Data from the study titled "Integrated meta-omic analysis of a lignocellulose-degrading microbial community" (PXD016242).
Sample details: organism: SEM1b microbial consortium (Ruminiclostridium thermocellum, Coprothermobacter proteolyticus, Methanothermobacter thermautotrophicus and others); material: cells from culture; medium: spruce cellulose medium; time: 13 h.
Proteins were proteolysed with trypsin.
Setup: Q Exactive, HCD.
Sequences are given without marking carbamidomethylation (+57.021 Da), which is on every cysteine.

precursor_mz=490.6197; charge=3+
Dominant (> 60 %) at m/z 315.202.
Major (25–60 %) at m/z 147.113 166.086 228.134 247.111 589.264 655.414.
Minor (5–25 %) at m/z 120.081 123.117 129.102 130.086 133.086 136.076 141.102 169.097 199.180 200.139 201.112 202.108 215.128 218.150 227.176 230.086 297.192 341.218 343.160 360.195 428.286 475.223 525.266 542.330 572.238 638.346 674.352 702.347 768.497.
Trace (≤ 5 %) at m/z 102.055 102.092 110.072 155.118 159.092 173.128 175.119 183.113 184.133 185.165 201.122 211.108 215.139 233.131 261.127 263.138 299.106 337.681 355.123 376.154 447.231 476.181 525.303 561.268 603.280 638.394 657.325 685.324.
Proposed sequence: VM(ox)IDNIILNLPAK
Probability correct: 0.99
Modifications: oxidation on M2
Monoisotopic mass: 1468.8323 Da
Share of listed intensity explained: 74%
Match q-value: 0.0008
Species: Acetivibrio thermocellus
Annotation:
  129.10 y1-18
  130.09 y1-17
  141.10 PA-28 internal
  147.11 y1
  169.10 PA internal
  183.11 b2-64
  199.18 II-28 internal
  200.14 y2-18
  201.12 y2-17
  218.15 y2
  227.18 II internal
  228.13 NI internal
  233.13 M(ox)I-28 internal
  247.11 b2
  261.13 M(ox)I internal
  297.19 y3-18
  315.20 y3
  341.22 NII internal
  343.16 IDN internal
  360.20 b3
  376.15 M(ox)ID internal
  428.29 y4
  475.22 b4
  525.27 b5-64
  525.30 y5-17
  542.33 y5
  561.27 a5
  572.24 b5-17
  589.26 b5
  638.35 b6-64
  655.41 y6
  674.35 a6
  685.32 b6-17
  702.35 b6
  768.50 y7